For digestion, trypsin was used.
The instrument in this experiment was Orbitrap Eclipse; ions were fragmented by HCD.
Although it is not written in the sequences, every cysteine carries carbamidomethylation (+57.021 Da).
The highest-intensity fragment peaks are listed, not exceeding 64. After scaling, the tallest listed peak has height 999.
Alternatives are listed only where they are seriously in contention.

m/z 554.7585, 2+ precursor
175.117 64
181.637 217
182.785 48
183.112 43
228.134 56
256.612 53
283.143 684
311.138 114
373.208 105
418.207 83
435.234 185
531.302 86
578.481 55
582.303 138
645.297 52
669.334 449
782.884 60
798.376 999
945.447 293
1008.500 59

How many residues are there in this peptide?
8 residues in total.

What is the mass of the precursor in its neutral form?
1107.502 Da, i.e. (m/z − 1.00728) × 2.

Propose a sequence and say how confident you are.
YFESFPYR (prob. 0.99)

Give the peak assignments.
798.376: y6+; 283.143: a2+; 669.334: y5+; 945.447: y7+; 435.234: y3+; 582.303: y4+; 311.138: b2+; 418.207: y3-NH3+; 175.117: y1+

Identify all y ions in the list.
y1, y3, y4, y5, y6 and y7.

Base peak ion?
Ion: y6+. m/z: 798.376. Corresponds to the last 6 residues (ESFPYR), charge 1+.

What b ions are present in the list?
b2.

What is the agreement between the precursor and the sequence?
Calculated m/z: 554.7585; error: -0.1 ppm.